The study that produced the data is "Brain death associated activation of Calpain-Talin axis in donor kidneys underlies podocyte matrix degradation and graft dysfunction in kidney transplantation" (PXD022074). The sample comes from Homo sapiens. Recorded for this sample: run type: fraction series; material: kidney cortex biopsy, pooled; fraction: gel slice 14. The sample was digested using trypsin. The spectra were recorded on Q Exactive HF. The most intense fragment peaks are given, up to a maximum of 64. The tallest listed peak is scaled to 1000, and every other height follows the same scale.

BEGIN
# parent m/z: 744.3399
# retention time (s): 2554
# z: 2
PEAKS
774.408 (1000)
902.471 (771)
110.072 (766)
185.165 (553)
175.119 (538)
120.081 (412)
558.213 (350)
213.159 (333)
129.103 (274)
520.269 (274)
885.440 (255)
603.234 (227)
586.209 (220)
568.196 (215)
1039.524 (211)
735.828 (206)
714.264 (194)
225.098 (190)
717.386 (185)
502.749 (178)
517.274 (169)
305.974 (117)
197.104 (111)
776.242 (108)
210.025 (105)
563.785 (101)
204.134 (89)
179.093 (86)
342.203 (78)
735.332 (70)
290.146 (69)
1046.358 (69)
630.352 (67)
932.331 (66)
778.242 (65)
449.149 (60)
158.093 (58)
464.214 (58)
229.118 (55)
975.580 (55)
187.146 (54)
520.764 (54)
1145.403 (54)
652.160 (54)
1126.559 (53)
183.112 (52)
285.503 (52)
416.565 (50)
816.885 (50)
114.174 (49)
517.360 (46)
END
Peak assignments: 110.072 -> Imm-H; 120.081 -> Imm-F; 158.093 -> y1-NH3; 175.119 -> y1; 197.104 -> internal-SH-CO; 225.098 -> internal-SH; 290.146 -> y2; 449.149 -> b4; 517.274 -> y4; 520.269 -> y9^2; 558.213 -> a5; 563.785 -> y10^2; 568.196 -> b5-H2O; 586.209 -> b5; 630.352 -> y5; 714.264 -> b6; 717.386 -> y6; 735.332 -> p-H2O^2; 735.828 -> p-NH3^2; 774.408 -> y7; 885.440 -> y8-NH3; 902.471 -> y8; 1039.524 -> y9; 1126.559 -> y10
Putative peptide: C(pyrocam)AFSHQGSIQVDR, probability 70%
Measured neutral mass: 1486.665 Da